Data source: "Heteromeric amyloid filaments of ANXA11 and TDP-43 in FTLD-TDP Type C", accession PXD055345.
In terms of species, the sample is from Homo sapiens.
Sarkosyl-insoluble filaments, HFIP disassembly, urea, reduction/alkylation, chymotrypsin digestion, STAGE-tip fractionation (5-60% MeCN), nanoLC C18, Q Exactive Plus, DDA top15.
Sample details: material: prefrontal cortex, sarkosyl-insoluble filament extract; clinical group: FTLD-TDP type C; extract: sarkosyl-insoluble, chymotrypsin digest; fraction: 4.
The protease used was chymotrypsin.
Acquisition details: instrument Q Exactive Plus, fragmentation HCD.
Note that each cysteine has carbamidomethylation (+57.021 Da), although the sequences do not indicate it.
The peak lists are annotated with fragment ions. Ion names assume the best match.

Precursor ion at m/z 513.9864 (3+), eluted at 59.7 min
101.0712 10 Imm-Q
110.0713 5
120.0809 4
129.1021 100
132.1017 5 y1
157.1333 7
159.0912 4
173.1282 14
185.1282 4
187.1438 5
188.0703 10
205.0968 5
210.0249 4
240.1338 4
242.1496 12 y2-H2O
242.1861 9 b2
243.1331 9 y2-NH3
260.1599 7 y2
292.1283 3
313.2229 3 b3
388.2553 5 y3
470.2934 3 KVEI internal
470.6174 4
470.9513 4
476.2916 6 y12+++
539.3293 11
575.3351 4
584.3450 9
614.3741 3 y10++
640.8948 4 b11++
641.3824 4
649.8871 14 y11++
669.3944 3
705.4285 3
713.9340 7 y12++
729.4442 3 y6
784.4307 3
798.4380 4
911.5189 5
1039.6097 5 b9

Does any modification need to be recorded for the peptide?
No, none.

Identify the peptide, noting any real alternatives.
- LKALQEKVEIKQL, probability 0.99